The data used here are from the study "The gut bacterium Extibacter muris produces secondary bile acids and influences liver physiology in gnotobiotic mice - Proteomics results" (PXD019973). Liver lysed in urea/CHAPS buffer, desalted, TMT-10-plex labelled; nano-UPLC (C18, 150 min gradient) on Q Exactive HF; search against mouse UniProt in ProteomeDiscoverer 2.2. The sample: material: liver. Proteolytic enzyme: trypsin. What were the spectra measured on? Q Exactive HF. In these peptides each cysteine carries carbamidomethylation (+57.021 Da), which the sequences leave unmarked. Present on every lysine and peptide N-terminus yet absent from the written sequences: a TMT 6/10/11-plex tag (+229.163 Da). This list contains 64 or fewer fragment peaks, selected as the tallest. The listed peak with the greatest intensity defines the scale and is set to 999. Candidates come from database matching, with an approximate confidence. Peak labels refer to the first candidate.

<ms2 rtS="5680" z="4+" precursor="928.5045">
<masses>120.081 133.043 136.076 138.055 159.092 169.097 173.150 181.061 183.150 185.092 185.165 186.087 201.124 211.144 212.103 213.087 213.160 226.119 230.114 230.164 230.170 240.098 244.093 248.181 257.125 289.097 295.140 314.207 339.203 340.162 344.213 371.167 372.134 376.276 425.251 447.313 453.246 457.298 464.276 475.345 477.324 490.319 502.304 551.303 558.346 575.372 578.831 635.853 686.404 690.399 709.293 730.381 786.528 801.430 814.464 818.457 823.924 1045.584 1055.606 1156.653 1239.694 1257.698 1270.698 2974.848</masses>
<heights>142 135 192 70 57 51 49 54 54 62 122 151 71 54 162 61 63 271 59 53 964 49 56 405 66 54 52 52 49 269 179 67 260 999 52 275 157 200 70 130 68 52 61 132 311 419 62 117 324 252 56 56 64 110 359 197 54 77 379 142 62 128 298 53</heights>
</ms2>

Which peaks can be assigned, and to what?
[(376.276, "y1 +K"), (447.313, "y2 +A"), (575.372, "y3 +Q"), (690.399, "y4 +D"), (818.457, "y5 +Q"), (1045.584, "y7 +NI"), (1270.698, "y9 +PQ"), (635.853, "y9++"), (344.213, "b1 +N"), (457.298, "b2 +L"), (558.346, "b3 +T"), (686.404, "b4 +Q"), (814.464, "b5 +Q"), (1055.606, "b7 +LQ"), (1156.653, "b8 +T"), (1257.698, "b9 +T"), (801.430, "y5-NH3"), (1239.694, "b9-H2O"), (183.150, "internal-LP-CO"), (185.165, "internal-VL-CO"), (186.087, "internal-NA"), (201.124, "internal-TV"), (211.144, "internal-LP"), (212.103, "internal-TQ-H2O"), (213.160, "internal-VL"), (226.119, "internal-PQ"), (230.114, "internal-TQ"), (244.093, "internal-QD"), (257.125, "internal-QQ"), (289.097, "internal-CQ"), (314.207, "internal-TVL"), (339.203, "internal-LPQ"), (340.162, "internal-PQN"), (371.167, "internal-NAQG"), (453.246, "internal-LPQN"), (133.043, "immonium C(cam)"), (230.170, "cleaved tag")]

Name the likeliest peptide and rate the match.
NLTQQLQTTCQTVLVNAQGLPQNIQDQAK
P(correct): 99%

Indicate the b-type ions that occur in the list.
b1, b2, b3, b4, b5, b7, b8 and b9.

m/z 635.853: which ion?
Peak at m/z 635.853, assigned y9++: the last 9 residues (PQNIQDQAK), charge 2+.

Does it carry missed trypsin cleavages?
Zero.